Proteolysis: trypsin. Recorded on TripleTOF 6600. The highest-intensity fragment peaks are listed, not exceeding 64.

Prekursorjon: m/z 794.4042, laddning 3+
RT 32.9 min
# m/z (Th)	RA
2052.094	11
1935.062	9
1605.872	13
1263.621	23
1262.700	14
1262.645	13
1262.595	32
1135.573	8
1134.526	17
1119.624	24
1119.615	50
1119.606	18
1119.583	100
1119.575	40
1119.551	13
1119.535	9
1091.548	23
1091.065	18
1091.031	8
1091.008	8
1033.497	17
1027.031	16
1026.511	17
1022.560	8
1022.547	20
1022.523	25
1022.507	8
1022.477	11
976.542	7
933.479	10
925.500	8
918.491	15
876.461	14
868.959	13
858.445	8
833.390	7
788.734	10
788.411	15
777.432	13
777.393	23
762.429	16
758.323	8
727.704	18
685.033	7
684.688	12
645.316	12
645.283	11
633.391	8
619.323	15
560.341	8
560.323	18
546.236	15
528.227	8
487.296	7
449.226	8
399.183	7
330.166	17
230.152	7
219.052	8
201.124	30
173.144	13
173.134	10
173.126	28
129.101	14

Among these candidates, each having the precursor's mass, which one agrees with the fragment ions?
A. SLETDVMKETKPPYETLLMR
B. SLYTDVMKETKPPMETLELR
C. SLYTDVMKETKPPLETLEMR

Answer: A

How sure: firm
Fragment assignments:
y(6)	762.429
y(8)	1022.523
y(9)	1119.583
y(13)	1605.872
y(14)++	868.959
y(15)++	918.491
y(17)++	1026.511
y(17)+++	684.688
y(18)++	1091.065
y(18)+++	727.704
b(2)	201.124
b(3)	330.166
b(5)	546.236
b(6)	645.316
b(9)	1033.497
b(10)	1134.526
b(11)	1262.645
b(5)-H2O	528.227
a(2)	173.126
parent-H2O+++	788.411
parent-NH3+++	788.734